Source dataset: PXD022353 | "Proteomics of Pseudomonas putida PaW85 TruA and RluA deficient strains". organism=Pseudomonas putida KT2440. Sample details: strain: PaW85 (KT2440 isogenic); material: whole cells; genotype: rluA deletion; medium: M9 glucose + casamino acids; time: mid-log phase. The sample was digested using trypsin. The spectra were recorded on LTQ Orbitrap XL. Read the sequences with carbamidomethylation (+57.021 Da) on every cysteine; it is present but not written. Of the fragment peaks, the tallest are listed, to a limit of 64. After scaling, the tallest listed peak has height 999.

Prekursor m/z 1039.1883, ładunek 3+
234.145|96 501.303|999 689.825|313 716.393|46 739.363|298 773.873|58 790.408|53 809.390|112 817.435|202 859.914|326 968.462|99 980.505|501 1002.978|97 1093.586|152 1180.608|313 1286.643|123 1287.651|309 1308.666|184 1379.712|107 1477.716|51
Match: YIWEVAHHDLNVSATAQSLYTSQPGISK (highly likely)
Calculated monoisotopic mass: 3114.5411 Da; Mass error: +0.6 ppm; Explained intensity: 89%; Bond coverage: 11 of 27; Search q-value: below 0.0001; From protein: Transcriptional dual regulator / CysB-O-acetyl-L-serine (cysB, Q88KG3); Location: 8-35; Protein's organism: Pseudomonas putida
Ions assigned: 234.145 y2, 501.303 y5, 689.825 b11++, 716.393 y7, 739.363 b12++, 773.873 b13-H2O++, 809.390 b14-H2O++, 817.435 y8, 859.914 b15-H2O++, 968.462 b17++, 980.505 y9, 1002.978 b18-H2O++, 1093.586 y10, 1180.608 y11, 1308.666 y12, 1379.712 y13, 1477.716 b12